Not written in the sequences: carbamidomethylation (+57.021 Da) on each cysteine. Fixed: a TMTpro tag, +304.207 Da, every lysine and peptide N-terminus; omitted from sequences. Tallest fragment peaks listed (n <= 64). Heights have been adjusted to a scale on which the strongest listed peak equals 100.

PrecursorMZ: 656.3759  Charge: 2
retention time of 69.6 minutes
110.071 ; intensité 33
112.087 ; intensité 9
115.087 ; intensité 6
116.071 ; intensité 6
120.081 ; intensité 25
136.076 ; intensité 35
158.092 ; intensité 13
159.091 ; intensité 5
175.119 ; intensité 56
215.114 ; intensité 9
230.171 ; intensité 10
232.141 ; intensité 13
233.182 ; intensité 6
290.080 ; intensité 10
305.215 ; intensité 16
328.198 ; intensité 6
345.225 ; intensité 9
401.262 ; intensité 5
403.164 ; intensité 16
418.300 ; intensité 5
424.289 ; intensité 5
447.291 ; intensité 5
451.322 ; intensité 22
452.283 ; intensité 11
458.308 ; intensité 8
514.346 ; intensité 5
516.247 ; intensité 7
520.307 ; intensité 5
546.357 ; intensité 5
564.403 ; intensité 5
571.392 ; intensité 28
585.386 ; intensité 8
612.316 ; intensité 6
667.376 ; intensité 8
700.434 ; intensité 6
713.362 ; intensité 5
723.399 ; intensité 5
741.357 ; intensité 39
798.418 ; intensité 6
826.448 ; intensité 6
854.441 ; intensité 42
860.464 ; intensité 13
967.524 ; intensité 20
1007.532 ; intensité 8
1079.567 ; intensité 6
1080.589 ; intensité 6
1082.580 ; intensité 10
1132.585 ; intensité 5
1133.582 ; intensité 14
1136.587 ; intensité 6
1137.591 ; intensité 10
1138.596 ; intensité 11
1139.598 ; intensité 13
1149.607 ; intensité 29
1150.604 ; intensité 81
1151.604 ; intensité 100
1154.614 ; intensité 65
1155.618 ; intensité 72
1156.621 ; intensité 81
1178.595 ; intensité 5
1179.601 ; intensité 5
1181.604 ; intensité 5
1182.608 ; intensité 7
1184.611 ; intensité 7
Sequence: FCELLIGR - 99%
Modifications: only the fixed ones; Chemical formula: C53[13C]7H99N13[15N]2O15S; Theoretical neutral mass: 1310.7341 Da; Precursor mass error: +2.4 ppm; Bond coverage: 7 of 7; From protein: Ankyrin repeat domain-containing protein 17 (ANKRD17, O75179); Position in protein: 1335-1342; Organism: Homo sapiens; Neutral mass: 1310.737 Da; Order not shown by the fragments: none
Peak annotations: 175.12 y1, 854.44 b4, 741.36 b3, 571.39 y5, 120.08 imm(F), 967.52 b5, 305.22 cleaved tag, 403.16 internal CEL, 158.09 y1-NH3, 860.46 y7, 232.14 y2, 452.28 b1, 215.11 y2-NH3, 345.23 y3, 112.09 imm(R-NH3), 458.31 y4, 516.25 internal CELL, 612.32 b2, 700.43 y6, 328.20 y3-NH3, 826.45 a4, 424.29 a1, 713.36 a3

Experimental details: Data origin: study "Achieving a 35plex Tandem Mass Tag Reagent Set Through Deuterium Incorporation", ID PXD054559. The sample was taken from Homo sapiens. Recorded for this sample: material: cells. For digestion, trypsin was used. Note that fragmentation was by HCD.